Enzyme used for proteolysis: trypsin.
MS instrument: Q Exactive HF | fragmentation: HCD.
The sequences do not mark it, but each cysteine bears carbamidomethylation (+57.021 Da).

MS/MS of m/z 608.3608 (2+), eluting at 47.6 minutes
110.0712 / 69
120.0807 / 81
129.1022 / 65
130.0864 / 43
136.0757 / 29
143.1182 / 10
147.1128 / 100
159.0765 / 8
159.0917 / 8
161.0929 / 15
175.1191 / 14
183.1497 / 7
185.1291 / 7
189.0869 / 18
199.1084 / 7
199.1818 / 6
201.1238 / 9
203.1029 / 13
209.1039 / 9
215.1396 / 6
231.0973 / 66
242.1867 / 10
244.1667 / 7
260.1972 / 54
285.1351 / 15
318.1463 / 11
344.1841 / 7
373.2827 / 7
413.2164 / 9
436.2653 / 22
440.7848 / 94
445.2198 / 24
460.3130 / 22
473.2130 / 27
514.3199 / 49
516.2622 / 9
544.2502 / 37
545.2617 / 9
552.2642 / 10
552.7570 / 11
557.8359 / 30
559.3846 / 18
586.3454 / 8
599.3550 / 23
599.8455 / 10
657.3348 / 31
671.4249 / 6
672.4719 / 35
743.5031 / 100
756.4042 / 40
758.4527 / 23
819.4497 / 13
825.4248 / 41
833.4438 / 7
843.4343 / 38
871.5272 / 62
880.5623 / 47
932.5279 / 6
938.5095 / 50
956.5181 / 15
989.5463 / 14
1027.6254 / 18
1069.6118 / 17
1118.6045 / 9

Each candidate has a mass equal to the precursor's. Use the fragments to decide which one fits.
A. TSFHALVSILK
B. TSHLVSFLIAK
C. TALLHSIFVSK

Answer: A (TSFHALVSILK).

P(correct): 99%
Fragment annotation: 743.5031: y7 | 147.1128: y1 | 440.7848: y8^2 | 120.0807: imm(F) | 110.0712: imm(H) | 129.1022: y1-H2O | 260.1972: y2 | 938.5095: b9-H2O | 514.3199: y9^2 | 880.5623: y8 | 130.0864: y1-NH3 | 825.4248: b8-H2O | 756.4042: b7 | 843.4343: b8 | 544.2502: b5 | 672.4719: y6 | 657.3348: b6 | 557.8359: y10^2 | 473.2130: b4 | 445.2198: a4 | 599.3550: prec-H2O^2 | 460.3130: y4 | 189.0869: b2 | 559.3846: y5 | 1027.6254: y9 | 1069.6118: b10 | 956.5181: b9 | 161.0929: a2 | 285.1351: FH internal | 318.1463: b3-H2O | 242.1867: y2-H2O | 599.8455: prec-NH3^2 | 201.1238: SI internal | 209.1039: HA internal | 413.2164: b8-H2O^2 | 185.1291: AL internal | 373.2827: y3